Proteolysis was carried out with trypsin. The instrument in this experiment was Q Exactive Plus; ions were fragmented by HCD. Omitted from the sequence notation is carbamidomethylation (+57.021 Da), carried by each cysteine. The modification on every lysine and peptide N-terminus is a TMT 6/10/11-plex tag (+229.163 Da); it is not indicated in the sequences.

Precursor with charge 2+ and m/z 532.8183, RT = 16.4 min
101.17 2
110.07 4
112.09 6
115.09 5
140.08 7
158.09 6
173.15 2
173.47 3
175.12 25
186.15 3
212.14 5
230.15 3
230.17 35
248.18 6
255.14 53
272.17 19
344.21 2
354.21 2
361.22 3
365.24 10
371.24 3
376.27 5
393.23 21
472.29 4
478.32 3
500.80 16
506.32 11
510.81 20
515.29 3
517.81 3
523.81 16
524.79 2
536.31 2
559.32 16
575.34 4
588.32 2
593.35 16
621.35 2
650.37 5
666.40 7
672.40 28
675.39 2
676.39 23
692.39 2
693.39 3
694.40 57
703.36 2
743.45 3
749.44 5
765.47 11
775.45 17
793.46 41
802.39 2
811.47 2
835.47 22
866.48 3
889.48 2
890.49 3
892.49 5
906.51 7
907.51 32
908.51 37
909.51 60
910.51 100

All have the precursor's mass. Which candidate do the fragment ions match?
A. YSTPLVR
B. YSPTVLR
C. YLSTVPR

C; YLSTVPR. Counting the matched b and y ions gives 3 for A, 3 for B and 11 for C.

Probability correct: 0.99
Identified fragments: 112.09 [imm R-NH3], 158.09 [y1-NH3], 175.12 [y1], 230.17 [intact tag], 255.14 [y2-NH3], 272.17 [y2], 354.21 [y3-NH3], 365.24 [a1], 371.24 [y3], 393.23 [b1], 472.29 [y4], 478.32 [a2], 506.32 [b2], 523.81 [parent-H2O 2+], 559.32 [y5], 575.34 [b3-H2O], 593.35 [b3], 666.40 [a4], 672.40 [y6], 676.39 [b4-H2O], 694.40 [b4], 765.47 [a5], 775.45 [b5-H2O], 793.46 [b5]